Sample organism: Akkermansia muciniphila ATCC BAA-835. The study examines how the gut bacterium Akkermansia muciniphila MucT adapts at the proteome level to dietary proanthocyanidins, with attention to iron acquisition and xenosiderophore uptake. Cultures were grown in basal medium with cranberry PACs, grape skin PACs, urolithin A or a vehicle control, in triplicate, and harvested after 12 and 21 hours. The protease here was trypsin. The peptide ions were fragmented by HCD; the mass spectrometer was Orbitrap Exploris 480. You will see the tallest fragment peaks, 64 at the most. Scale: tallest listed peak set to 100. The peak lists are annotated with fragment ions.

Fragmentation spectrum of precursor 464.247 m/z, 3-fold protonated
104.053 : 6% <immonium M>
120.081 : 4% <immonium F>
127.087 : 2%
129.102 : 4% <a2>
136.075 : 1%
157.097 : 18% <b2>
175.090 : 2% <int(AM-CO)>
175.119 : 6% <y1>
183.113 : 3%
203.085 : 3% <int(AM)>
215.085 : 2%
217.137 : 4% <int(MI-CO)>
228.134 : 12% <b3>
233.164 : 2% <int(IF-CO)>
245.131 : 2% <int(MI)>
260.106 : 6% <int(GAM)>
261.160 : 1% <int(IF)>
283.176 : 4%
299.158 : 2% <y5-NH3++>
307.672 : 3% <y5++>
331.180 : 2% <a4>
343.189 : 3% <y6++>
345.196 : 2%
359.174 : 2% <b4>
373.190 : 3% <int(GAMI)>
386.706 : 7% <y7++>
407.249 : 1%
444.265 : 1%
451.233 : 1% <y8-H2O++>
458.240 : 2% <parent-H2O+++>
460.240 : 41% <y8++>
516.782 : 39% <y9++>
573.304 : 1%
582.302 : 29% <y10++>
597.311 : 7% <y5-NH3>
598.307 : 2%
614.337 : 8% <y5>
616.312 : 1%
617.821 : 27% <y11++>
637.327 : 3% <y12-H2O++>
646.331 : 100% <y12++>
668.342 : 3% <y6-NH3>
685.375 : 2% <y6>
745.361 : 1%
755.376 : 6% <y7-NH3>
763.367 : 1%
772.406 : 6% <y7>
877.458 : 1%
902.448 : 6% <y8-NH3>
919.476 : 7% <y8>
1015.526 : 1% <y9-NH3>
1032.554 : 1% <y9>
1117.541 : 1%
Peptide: VGAMIFSAPGRER, probability 99%
Modifications: none | Molecular formula: C60H99N19O17S | Explained intensity: 94% | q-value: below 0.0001 | Source protein: Glycosyl hydrolase (Amuc_1120, B2UR61) | Position in protein: 75-87 | Residues whose order the peaks leave open: P9-E12